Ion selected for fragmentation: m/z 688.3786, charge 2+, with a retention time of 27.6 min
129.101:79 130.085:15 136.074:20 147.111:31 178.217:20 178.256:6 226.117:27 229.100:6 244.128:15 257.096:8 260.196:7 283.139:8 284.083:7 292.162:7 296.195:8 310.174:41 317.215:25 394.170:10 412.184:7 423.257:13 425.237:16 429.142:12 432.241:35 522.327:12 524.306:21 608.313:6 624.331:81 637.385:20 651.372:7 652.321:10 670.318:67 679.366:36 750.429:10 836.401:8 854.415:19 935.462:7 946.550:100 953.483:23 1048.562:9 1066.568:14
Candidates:
#1 EGDKPVVEVLYK 0.99
PTMs: none
Elemental formula: C63H102N14O20
Precursor error: +2.3 ppm
Share of listed intensity explained: 62%
Bond coverage: 7 of 11
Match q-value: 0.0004
Order not fixed by the main ion series: E1-K4, P5-V6
Fragment matches:
- 946.550: y8
- 129.101: y1-H2O
- 310.174: y2
- 679.366: p-H2O²⁺
- 147.111: y1
- 953.483: b9
- 524.306: internal PVVEV
- 136.074: Imm-Y
- 637.385: internal PVVEVL
- 854.415: b8
- 425.237: internal PVVE
- 130.085: y1-NH3
- 244.128: internal DK
- 1066.568: b10
- 423.257: y3
- 522.327: y4
- 750.429: y6
- 1048.562: b10-H2O
- 296.195: internal PVV
- 836.401: b8-H2O
- 935.462: b9-H2O
- 651.372: y5
- 412.184: b4-H2O
- 284.083: b3-H2O
- 292.162: y2-H2O

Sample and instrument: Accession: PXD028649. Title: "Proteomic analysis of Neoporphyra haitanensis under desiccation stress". The biological material was derived from Pyropia haitanensis. The sample: material: thalli; treatment: desiccation to 5% relative water content. Proteins were subjected to digestion with trypsin. The mass spectrometer used was Orbitrap Fusion Lumos, with HCD as the fragmentation method.